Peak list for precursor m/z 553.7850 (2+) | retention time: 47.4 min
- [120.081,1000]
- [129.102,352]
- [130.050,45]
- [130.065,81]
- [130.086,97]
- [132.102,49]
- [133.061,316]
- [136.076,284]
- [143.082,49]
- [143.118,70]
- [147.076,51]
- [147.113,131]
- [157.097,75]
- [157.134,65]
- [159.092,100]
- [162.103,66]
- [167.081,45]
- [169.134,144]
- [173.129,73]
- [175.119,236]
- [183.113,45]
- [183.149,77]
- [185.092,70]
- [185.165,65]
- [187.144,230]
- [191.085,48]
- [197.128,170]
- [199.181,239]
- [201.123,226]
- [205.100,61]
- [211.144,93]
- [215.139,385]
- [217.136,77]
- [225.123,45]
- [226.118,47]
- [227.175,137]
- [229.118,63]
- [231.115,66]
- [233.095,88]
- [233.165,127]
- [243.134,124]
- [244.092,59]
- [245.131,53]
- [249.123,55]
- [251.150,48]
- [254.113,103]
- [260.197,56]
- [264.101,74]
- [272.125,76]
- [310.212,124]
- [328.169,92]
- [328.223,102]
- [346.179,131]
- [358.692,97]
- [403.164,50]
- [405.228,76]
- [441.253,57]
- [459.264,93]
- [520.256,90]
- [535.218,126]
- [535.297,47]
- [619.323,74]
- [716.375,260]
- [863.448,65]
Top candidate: IITMLPSSMN (secure, 99%)
PTMs: none; Molecular formula: C47H83N11O15S2; Intensity explained: 16%; Backbone bonds with an ion: 6 of 9; Source protein: 3-hydroxyisobutyrate dehydrogenase, mitochondrial (Hibadh, Q99L13); Organism: Mus musculus; Precursor neutral mass: 1105.555 Da; Cleavage: one end was not made by the enzyme
What each peak is:
y1: 133.061
y2: 264.101
y5: 535.218
b2: 227.175
b3: 328.223
b4: 459.264
b3-H2O: 310.212
b4-H2O: 441.253
a2: 199.181

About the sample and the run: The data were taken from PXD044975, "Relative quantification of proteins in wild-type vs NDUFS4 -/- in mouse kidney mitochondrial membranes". Sampled organism(s): Mus musculus. Sample details: material: kidney mitochondrial membranes; genotype: wild type; health: healthy; time: age 4-5 weeks. Proteins were subjected to digestion with trypsin. Fragmentation by HCD; spectra measured on Q Exactive HF.